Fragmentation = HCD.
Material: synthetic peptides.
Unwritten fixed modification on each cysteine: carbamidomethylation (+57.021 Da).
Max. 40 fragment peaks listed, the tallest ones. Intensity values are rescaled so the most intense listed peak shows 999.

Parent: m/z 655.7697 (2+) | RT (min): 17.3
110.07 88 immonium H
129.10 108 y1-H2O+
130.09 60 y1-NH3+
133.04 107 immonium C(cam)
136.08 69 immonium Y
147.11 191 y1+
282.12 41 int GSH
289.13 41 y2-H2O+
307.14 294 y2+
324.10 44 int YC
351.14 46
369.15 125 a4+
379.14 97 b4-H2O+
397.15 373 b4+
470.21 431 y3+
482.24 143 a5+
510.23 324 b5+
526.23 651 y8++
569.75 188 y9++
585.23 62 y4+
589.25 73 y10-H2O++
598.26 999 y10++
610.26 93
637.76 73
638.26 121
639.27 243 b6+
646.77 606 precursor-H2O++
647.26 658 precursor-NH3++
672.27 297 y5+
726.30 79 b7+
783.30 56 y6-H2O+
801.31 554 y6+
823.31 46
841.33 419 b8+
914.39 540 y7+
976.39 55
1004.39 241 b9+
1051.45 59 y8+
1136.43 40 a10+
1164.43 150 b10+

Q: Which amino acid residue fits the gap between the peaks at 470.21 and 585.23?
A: The distance between the peaks is 115.02, which fits the residue mass of aspartate (D), 115.03.

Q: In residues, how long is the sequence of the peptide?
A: Its length is 11 residues.

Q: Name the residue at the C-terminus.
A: K = lysine.

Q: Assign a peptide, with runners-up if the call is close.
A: DGSHLESDYCK
Confidence: very strong
Other possibilities: n/a